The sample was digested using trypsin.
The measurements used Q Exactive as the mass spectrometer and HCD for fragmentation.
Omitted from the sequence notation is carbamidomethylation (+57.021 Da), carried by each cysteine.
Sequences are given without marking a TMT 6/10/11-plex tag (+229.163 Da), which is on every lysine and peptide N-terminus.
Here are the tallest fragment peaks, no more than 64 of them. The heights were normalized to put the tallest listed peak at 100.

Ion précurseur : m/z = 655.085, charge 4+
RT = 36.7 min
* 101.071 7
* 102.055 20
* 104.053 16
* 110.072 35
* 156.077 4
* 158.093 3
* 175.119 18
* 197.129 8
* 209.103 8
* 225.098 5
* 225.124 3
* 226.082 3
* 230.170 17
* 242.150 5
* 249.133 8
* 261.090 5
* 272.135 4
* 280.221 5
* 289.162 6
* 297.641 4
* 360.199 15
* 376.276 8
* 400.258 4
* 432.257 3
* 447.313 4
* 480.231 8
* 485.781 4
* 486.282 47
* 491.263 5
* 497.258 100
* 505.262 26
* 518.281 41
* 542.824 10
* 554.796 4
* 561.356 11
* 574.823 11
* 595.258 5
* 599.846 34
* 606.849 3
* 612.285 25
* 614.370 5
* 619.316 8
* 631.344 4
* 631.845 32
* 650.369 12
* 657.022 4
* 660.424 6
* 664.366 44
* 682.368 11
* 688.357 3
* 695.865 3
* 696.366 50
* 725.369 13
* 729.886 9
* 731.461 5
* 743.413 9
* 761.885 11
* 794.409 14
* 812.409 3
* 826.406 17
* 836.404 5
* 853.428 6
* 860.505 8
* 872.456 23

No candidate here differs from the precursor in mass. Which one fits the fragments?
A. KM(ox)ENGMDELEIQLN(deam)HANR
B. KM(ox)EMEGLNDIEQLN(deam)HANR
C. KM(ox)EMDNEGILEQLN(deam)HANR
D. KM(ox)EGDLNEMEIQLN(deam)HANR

It's D: KM(ox)EGDLNEMEIQLN(deam)HANR.

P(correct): 99%
Marked peaks: 175.119 = y1+, 289.162 = y2+, 360.199 = y3+, 497.258 = y4+, 249.133 = y4++, 612.285 = y5+, 725.369 = y6+, 853.428 = y7+, 432.257 = b3++, 518.281 = b5++, 574.823 = b6++, 631.845 = b7++, 696.366 = b8++, 761.885 = b9++, 826.406 = b10++, 158.093 = y1-NH3+, 272.135 = y2-NH3+, 480.231 = y4-NH3+, 595.258 = y5-NH3+, 836.404 = y7-NH3+, 209.103 = internal HA, 242.150 = internal IQ, 261.090 = internal EM, 101.071 = immonium Q, 102.055 = immonium E, 104.053 = immonium M, 110.072 = immonium H, 230.170 = tag ion